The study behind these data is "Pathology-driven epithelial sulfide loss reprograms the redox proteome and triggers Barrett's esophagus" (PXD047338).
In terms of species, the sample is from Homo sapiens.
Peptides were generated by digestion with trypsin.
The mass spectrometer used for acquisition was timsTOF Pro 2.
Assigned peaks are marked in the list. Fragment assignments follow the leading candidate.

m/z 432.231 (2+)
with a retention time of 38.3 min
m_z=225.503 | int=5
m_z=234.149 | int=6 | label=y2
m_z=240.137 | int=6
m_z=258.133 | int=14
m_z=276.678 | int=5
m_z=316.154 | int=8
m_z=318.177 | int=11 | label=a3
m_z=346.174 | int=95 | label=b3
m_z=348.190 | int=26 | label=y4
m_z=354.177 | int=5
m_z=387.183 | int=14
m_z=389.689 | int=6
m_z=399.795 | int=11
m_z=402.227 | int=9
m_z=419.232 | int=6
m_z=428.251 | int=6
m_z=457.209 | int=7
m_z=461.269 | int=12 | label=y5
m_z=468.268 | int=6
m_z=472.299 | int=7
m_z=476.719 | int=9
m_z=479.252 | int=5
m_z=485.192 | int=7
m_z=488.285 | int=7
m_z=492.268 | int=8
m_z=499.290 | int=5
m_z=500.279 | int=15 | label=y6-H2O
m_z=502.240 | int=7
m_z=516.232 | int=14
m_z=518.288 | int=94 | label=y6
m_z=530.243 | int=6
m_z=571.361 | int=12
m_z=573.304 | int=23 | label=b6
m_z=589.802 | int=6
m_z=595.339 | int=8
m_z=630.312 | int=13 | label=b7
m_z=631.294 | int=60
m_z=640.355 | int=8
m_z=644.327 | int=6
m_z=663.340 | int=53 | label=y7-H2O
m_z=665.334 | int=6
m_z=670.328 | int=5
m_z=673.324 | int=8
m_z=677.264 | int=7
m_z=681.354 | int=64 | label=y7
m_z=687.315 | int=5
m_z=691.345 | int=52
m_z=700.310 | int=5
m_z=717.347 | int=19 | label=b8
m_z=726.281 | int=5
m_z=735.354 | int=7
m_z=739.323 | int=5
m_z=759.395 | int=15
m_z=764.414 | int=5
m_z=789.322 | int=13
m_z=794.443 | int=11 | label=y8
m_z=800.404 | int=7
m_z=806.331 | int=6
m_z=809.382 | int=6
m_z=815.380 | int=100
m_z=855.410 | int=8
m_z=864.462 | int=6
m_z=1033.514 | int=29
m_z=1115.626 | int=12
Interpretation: S[-18.0106]LYGLGGSK
Reliability: high
Modifications: dehydration on S1
Formula: C39H62N10O12
Calculated monoisotopic mass: 862.4549 Da
Matched intensity: 43%
Bond coverage: 8 of 8
Measured neutral mass: 862.447 Da
Order taken from the database: none